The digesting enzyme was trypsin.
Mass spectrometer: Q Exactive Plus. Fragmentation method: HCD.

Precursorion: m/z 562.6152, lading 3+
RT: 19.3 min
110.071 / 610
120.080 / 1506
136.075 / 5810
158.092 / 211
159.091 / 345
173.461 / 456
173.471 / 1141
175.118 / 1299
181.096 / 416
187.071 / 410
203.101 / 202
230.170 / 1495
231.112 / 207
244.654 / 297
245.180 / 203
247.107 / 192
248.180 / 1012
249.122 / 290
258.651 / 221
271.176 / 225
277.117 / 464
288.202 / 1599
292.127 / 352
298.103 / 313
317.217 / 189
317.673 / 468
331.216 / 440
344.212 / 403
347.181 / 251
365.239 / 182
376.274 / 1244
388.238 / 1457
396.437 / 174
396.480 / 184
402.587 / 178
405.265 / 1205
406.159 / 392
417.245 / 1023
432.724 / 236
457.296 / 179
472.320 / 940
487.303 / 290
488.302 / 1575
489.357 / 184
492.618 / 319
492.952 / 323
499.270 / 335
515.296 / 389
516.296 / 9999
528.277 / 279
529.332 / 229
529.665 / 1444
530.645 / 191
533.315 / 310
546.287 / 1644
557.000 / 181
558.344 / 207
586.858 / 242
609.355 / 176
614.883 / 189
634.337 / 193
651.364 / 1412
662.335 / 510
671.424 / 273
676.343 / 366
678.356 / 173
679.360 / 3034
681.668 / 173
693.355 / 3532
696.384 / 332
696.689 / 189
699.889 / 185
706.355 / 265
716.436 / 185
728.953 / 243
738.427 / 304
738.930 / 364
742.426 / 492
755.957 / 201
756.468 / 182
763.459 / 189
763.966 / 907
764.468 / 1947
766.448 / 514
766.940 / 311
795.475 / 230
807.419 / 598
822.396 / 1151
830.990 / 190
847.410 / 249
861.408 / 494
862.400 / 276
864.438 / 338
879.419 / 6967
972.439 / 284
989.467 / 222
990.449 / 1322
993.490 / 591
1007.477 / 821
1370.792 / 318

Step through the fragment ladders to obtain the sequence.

Precursor at m/z 562.6152 and 3+, hence neutral mass 1684.824 Da.

y series, C-terminal end first, starting from the mass of water plus a proton (19.018):
y1 175.118: +156.100 = R
y2 288.202: +113.084 = L/I
y3 417.245: +129.043 = E
y4 546.287: +129.042 = E
y5 693.355: +147.068 = F
y6 822.396: +129.041 = E
y7 879.419: +57.023 = G
y8 1007.477: +128.058 = Q
Last y ion to whole peptide (MH+): 678.35 = an unassigned stretch

b-ion ladder, read starting at the N-terminus, from a single proton (1.007):
b1 331.216: +330.209 = T with the terminal +229.16
b2 388.238: +57.022 = G
b3 516.296: +128.058 = Q
b4 679.360: +163.064 = Y
b5 807.419: +128.059 = Q
b6 864.438: +57.019 = G
b7 993.490: +129.052 = E

This spectrum was matched to (tmt)-TGQYQGEFEEIR, which has a computed mass of 1684.826 Da. Note that the steps do not separate L from I.

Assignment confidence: 99%
Ions assigned:
| m/z | ion |
|---|---|
| 516.296 | b3+ |
| 879.419 | y7+ |
| 136.075 | Imm-Y |
| 693.355 | y5+ |
| 679.360 | b4+ |
| 546.287 | y4+ |
| 288.202 | y2+ |
| 488.302 | a3+ |
| 120.080 | Imm-F |
| 230.170 | intact tag |
| 388.238 | b2+ |
| 651.364 | a4+ |
| 990.449 | y8-NH3+ |
| 175.118 | y1+ |
| 822.396 | y6+ |
| 417.245 | y3+ |
| 1007.477 | y8+ |
| 807.419 | b5+ |
| 993.490 | b7+ |
| 662.335 | b4-NH3+ |
| 861.408 | y7-H2O+ |
| 277.117 | int. EF |
| 331.216 | b1+ |
| 187.071 | int. GE |
| 406.159 | int. EFE |
| 292.127 | int. QY |
| 864.438 | b6+ |
| 499.270 | b3-NH3+ |
| 249.122 | int. EF-CO |
| 528.277 | y4-H2O+ |
| 862.400 | y7-NH3+ |
| 347.181 | y5++ |
| 847.410 | b6-NH3+ |
| 271.176 | y2-NH3+ |
| 989.467 | y8-H2O+ |
| 158.092 | y1-NH3+ |